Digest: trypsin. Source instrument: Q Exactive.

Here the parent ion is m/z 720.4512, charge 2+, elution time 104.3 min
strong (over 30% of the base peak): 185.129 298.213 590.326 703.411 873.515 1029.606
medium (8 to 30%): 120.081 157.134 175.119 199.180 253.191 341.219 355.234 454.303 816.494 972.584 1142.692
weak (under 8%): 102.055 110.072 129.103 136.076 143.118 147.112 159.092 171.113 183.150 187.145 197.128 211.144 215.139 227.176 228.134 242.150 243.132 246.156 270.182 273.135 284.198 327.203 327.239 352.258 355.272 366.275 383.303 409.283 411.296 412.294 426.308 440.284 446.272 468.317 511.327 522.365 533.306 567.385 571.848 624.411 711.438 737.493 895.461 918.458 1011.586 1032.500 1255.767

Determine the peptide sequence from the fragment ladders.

Precursor neutral mass is 1438.888 Da (m/z 720.4512, charge state 2+).

The y ions, taken from the C-terminus, build up from water plus a proton (19.018):
y1 175.119: +156.101 = R
y2 246.156: +71.037 = A
y4 446.272: +200.116 = maybe L/I + S, or T + V; order not shown
y5 533.306: +87.034 = S
y6 590.326: +57.020 = G
y7 703.411: +113.085 = L/I
y8 816.494: +113.083 = L/I
y9 873.515: +57.021 = G
y10 972.584: +99.069 = V
y11 1029.606: +57.022 = G
y12 1142.692: +113.086 = L/I
y13 1255.767: +113.075 = L/I
From: last y ion; to: whole peptide (MH+); difference: 184.13 = maybe A + L/I; order not shown

Reading the b ions from the N-terminus, with a proton (1.007) as the start:
b2 185.129: +184.122 = maybe A + L/I; order not shown
b3 298.213: +113.084 = L/I
b4 411.296: +113.083 = L/I
b5 468.317: +57.021 = G
b6 567.385: +99.068 = V
b7 624.411: +57.026 = G
b8 737.493: +113.082 = L/I

From these steps alone: <184.122>LLGVGLLGS<200.116>AR. I and L are not distinguished.

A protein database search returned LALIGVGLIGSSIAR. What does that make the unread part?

LA accounts for the 184.122 gap (calc. 184.121).
SI accounts for the 200.116 gap (calc. 200.116).
Whole peptide: calculated 1438.887 Da, measured 1438.888.

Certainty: near certain
Fragment ions:
ion	m/z
internal IG-CO	143.12
a2	157.13
internal IG	171.11
y1	175.12
b2	185.13
internal LI-CO	199.18
internal LI	227.18
y2	246.16
internal IGV	270.18
internal LIG	284.20
b3	298.21
internal IGVG	327.20
internal GLIG	341.22
internal ALIG	355.23
a4	383.30
b4	411.30
y4	446.27
b5	468.32
y5	533.31
b6	567.39
y12++	571.85
y6	590.33
b7	624.41
y7	703.41
b8	737.49
y8	816.49
y9	873.52
y10	972.58
y11-H2O	1011.59
y11	1029.61
y12	1142.69
y13	1255.77